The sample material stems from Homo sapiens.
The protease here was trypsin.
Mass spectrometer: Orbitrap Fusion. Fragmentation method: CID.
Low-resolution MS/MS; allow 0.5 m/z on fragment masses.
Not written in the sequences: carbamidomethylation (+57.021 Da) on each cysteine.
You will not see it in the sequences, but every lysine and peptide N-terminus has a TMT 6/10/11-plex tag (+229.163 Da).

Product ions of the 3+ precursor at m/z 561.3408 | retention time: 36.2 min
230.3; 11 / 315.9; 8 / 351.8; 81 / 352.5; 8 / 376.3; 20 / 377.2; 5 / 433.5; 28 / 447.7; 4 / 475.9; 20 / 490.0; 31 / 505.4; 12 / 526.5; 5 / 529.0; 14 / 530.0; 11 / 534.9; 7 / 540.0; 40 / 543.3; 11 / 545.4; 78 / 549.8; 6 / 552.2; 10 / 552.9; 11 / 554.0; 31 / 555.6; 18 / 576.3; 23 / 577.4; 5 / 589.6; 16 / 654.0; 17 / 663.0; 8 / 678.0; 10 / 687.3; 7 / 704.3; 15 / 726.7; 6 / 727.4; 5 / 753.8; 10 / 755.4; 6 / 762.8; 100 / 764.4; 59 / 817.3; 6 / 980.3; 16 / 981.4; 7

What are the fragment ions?
y1 +K	376.3
y2 +E	505.4
y3 +A	576.3
y4 +Q	704.3
y5 +L	817.3
b2^2+ +KD	351.8
b3^2+ +Y	433.5
b4^2+ +L	490.0
b5^2+ +Q	554.0
b6^2+ +A	589.6
b7^2+ +E	654.0
y4-NH3	687.3
parent-H2O^3+	555.6
y1 M+1	377.2
y3 M+1	577.4

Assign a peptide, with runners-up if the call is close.
KDYLQAEK - confident

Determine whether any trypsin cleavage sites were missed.
1, namely after K1.

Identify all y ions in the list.
y1, y2, y3, y4 and y5.

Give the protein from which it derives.
Superkiller complex protein 3 (SKIC3, Q6PGP7), residues 434 to 441.